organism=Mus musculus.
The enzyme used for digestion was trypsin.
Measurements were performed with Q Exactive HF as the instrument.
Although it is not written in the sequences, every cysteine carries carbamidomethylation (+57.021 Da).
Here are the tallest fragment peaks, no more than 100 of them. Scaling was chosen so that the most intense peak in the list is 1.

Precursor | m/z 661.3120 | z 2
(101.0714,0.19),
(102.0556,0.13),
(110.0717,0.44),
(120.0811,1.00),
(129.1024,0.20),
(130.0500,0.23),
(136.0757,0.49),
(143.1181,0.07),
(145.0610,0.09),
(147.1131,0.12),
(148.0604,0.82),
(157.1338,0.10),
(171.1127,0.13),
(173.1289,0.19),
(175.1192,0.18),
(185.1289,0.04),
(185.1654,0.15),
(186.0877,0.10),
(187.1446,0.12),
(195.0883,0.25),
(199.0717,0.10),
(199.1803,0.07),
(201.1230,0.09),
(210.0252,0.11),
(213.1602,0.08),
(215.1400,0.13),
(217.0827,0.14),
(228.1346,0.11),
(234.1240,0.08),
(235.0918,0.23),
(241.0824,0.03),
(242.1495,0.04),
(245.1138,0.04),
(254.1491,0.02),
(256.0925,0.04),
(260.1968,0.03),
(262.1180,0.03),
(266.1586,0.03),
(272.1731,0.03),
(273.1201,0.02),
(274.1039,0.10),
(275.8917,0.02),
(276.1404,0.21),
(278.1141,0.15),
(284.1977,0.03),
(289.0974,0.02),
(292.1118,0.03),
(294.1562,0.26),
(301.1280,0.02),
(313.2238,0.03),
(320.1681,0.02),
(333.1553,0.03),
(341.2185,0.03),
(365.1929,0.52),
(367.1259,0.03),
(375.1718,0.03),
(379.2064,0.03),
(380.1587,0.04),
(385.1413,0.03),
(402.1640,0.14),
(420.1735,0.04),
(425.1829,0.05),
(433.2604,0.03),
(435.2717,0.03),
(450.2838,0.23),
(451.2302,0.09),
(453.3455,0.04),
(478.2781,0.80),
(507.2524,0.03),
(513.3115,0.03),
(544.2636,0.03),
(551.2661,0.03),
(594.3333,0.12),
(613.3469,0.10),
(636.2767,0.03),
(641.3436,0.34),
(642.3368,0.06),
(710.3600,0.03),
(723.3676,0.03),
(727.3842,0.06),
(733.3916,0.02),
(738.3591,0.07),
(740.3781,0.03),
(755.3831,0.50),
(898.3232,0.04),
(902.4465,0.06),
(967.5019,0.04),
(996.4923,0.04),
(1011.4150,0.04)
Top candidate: HGVAIYNFQGSE
Conf.: 99%
Molecular formula: C59H84N16O19; Precursor mass error: -0.3 ppm; Cleavages seen: 10 of 11; Source protein: Dedicator of cytokinesis protein 2 (Dock2, Q8C3J5); Position in protein: 12-23; Peptide ends: one end was not made by the enzyme; Residues the ladder does not order: H1-G2
Fragment assignments: immonium Q 101.0714; immonium E 102.0556; immonium H 110.0717; immonium F 120.0811; y1-H2O 130.0500; immonium Y 136.0757; VA-CO internal 143.1181; GS internal 145.0610; y1 148.0604; AI-CO internal 157.1338; VA internal 171.1127; AI internal 185.1289; QG internal 186.0877; b2 195.0883; y2-H2O 217.0827; GVA internal 228.1346; NF-CO internal 234.1240; y2 235.0918; NF internal 262.1180; a3 266.1586; QGS internal 273.1201; y3-H2O 274.1039; b3-H2O 276.1404; YN internal 278.1141; VAI internal 284.1977; y3 292.1118; b3 294.1562; FQG internal 333.1553; GVAI internal 341.2185; b4 365.1929; y4-H2O 402.1640; y4 420.1735; YNF internal 425.1829; a5 450.2838; b5 478.2781; b9-NH3++ 507.2524; b10++ 544.2636; a6 613.3469; b6 641.3436; a7 727.3842; b7-NH3 738.3591; b7 755.3831; b8 902.4465